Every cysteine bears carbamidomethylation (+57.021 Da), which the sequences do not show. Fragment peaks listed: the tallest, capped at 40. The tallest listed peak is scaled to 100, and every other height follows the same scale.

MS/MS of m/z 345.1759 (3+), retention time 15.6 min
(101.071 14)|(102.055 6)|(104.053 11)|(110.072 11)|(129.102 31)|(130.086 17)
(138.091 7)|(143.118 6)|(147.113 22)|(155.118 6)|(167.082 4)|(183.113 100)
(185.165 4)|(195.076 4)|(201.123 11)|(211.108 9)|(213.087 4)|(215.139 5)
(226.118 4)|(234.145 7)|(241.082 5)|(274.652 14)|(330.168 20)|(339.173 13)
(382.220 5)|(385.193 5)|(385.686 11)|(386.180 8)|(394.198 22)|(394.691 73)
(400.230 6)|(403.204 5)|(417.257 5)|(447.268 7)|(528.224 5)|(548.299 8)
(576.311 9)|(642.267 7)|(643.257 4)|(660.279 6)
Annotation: y6-NH3 2+ 394.691, y1-H2O 129.102, y6-H2O 2+ 394.198, y1 147.113, y5-H2O 2+ 330.168, y1-NH3 130.086, y4 2+ 274.652, imm Q 101.071, y5 2+ 339.173, imm M 104.053, a2 201.123, b2-H2O 211.108, y4 548.299, a1 102.055, y3-NH3 400.230, y6 2+ 403.204, y3 417.257
What it could be:
1) EVQEMRNK	almost certain, 99%
Elemental formula: C41H72N14O15S
Theoretical neutral mass: 1032.5022 Da
Precursor mass error: +3.5 ppm
From protein: Alpha-adducin (ADD1, P35611)
Residues: 498-505
Protein's organism: Homo sapiens
Precursor neutral mass: 1032.506 Da
Order taken from the database: E1-V2, R6-N7

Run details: The sample was obtained from Homo sapiens. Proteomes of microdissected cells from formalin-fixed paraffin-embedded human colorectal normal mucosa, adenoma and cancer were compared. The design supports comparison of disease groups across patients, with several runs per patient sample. Sample conditions: material: colorectal tissue, microdissected cells (FFPE); clinical group: cancer. The protein sample was treated with trypsin for digestion. Fragmentation technique: HCD.